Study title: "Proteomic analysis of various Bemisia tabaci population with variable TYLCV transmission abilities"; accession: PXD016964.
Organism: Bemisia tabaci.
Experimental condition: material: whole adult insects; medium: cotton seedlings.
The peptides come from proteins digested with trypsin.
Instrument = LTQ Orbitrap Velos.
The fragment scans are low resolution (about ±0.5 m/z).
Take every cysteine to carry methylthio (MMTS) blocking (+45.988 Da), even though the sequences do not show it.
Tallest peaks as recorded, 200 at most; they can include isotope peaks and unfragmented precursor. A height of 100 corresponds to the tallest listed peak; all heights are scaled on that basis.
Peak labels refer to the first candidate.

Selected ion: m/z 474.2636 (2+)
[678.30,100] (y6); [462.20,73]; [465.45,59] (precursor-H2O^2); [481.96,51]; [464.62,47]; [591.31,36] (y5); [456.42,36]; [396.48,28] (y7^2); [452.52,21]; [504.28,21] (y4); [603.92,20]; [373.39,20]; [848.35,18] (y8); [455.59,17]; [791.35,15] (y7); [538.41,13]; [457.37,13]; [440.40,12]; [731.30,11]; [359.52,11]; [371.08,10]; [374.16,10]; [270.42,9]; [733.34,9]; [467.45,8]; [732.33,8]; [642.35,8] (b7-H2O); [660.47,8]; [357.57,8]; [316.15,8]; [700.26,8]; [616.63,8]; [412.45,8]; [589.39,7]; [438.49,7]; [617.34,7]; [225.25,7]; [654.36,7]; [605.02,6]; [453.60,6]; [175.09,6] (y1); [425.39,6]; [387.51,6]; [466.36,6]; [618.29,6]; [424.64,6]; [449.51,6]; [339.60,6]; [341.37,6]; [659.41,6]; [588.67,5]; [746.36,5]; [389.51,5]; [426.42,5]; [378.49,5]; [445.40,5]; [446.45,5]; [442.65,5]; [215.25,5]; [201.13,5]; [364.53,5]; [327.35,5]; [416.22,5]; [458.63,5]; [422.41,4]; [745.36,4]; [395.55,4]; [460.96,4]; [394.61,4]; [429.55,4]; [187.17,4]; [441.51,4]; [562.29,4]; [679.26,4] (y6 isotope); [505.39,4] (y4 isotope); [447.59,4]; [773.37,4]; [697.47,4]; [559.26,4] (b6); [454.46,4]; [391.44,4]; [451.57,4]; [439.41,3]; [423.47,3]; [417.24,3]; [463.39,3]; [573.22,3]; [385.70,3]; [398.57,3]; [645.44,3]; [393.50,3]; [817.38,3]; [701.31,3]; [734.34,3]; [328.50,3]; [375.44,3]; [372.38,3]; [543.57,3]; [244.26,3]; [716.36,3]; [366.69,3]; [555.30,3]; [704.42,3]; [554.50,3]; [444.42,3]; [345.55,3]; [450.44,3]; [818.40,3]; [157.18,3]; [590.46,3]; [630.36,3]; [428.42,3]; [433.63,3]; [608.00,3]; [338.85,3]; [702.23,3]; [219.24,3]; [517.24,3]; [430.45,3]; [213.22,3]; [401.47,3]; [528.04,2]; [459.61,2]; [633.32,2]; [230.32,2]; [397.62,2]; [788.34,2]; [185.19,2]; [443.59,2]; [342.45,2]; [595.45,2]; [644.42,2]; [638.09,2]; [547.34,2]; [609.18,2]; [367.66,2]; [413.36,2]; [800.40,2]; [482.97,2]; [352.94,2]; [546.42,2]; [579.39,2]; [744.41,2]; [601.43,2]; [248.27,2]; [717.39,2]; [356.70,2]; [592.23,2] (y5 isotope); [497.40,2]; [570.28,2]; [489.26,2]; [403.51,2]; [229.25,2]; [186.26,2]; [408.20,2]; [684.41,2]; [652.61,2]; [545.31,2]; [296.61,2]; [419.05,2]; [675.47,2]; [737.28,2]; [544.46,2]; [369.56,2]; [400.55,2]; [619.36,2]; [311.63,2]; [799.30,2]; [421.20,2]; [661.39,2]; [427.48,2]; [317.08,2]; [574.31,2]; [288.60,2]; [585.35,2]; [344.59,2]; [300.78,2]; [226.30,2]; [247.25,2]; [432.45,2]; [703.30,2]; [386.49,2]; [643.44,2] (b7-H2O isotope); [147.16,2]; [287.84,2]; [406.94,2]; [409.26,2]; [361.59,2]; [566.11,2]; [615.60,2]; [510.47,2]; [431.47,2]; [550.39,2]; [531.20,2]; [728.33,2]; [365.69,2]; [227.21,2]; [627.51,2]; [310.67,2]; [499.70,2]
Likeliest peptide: VGISSDTIR
Posterior probability: 99%
Mass error: +4.5 ppm
Share of listed intensity explained: 25%
Bond coverage: 7 of 8
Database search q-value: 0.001
Stretches of unproven order: T7-I8